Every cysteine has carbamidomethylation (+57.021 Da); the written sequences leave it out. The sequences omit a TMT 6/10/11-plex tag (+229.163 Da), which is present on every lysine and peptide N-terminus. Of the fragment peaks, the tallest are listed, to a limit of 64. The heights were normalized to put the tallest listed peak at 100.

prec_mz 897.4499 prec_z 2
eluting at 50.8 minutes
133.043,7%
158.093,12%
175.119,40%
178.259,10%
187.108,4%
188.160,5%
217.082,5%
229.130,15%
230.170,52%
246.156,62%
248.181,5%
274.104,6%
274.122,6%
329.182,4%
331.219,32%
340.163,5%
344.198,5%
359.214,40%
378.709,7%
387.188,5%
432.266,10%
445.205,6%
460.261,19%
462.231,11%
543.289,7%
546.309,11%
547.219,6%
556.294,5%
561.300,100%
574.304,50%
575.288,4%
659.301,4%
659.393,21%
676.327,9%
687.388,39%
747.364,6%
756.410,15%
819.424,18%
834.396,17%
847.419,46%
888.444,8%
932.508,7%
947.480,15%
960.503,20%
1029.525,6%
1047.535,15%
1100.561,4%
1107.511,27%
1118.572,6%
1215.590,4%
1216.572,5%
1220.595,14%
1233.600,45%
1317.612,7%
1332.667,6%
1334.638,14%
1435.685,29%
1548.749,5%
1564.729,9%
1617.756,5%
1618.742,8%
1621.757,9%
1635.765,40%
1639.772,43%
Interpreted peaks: 175.119 (y1+), 246.156 (y2+), 462.231 (y4+), 561.300 (y5+), 676.327 (y6+), 747.364 (y7+), 834.396 (y8+), 947.480 (y9+), 1107.511 (y10+), 1220.595 (y11+), 1334.638 (y12+), 1435.685 (y13+), 359.214 (b1+), 460.261 (b2+), 574.304 (b3+), 687.388 (b4+), 847.419 (b5+), 960.503 (b6+), 1047.535 (b7+), 1118.572 (b8+), 1233.600 (b9+), 1332.667 (b10+), 1548.749 (b12+), 158.093 (y1-NH3+), 229.130 (y2-NH3+), 445.205 (y4-NH3+), 543.289 (y5-H2O+), 659.301 (y6-NH3+), 1317.612 (y12-NH3+), 556.294 (b3-H2O+), 1029.525 (b7-H2O+), 1100.561 (b8-H2O+), 1215.590 (b9-H2O+), 1216.572 (b9-NH3+), 331.219 (a1+), 432.266 (a2+), 546.309 (a3+), 659.393 (a4+), 819.424 (a5+), 932.508 (a6+), 888.444 (p-H2O++), 187.108 (int VS), 217.082 (int SE), 274.104 (int SAD), 274.122 (int LC), 329.182 (int TNL), 387.188 (int LSAD), 133.043 (imm C(cam)), 230.170 (intact tag)
Candidate: ETNLCLSADVSEAR
Confidence in the match: 0.99
Close rivals: nothing close
Modifications: only the fixed ones
Elemental formula: C70[13C]4H125N20[15N]O28S
Precursor error: +1.4 ppm
From protein: Uridine 5'-monophosphate synthase (Umps, G3GSP0)
Position in protein: 251-264
Organism: Cricetulus griseus
Precursor neutral mass: 1792.885 Da

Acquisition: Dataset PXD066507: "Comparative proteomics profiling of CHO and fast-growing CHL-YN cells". The sample was sourced from Cricetulus griseus. The sample: tmt channels: CHO-K1-IgG cells, CHL-YN-IgG cells, lung tissue (triplicates); fraction: 24. Enzymatic digestion was performed using trypsin. Fragmentation: HCD; instrument: Orbitrap Fusion Lumos.